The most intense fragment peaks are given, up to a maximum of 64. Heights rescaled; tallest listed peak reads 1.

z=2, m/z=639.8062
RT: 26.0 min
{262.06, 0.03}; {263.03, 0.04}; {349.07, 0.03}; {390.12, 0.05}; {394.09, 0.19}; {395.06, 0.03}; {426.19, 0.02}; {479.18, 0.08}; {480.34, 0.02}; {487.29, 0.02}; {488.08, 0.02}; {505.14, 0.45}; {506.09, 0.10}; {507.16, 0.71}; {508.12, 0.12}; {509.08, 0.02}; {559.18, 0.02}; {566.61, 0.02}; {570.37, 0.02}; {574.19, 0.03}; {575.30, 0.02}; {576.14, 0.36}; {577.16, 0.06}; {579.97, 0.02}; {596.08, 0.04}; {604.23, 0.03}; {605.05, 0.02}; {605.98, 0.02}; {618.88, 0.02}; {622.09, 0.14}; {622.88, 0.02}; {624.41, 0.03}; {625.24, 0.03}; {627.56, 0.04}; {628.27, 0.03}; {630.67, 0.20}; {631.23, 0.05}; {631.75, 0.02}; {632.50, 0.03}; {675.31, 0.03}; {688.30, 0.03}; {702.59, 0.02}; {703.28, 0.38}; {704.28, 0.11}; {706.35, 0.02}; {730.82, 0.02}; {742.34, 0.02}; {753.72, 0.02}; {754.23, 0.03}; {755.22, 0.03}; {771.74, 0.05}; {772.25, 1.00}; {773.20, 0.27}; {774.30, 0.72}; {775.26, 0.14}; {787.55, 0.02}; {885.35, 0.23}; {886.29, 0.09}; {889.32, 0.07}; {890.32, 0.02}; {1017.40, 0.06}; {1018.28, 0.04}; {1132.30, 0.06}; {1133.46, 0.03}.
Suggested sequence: YVMLPVADQDQ [0.99]
PTMs: none | Monoisotopic mass: 1277.5962 Da | Backbone bonds with an ion: 9 of 10 | Organism: Homo sapiens | Measured neutral mass: 1277.598 Da | Cleavage: one end was not made by the enzyme
Fragment ions: 262.06 y2 | 390.12 y3 | 505.14 y4 | 576.14 y5 | 772.25 y7 | 885.35 y8 | 263.03 b2 | 394.09 b3 | 507.16 b4 | 604.23 b5 | 703.28 b6 | 774.30 b7 | 889.32 b8 | 1017.40 b9 | 1132.30 b10 | 488.08 y4-NH3 | 754.23 y7-H2O | 479.18 a4 | 630.67 parent-H2O 2+ | 395.06 b3 iso1 | 506.09 y4 iso1 | 508.12 b4 iso1 | 577.16 y5 iso1 | 704.28 b6 iso1 | 773.20 y7 iso1 | 775.26 b7 iso1 | 886.29 y8 iso1 | 890.32 b8 iso1 | 1018.28 b9 iso1 | 1133.46 b10 iso1

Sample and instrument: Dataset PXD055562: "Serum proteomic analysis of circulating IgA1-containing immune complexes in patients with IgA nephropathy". The sample under study is from Homo sapiens. The proteins had been digested by trypsin. Recorded on LTQ Orbitrap Velos. Fragments were measured at unit resolution, so match them within 0.5 m/z.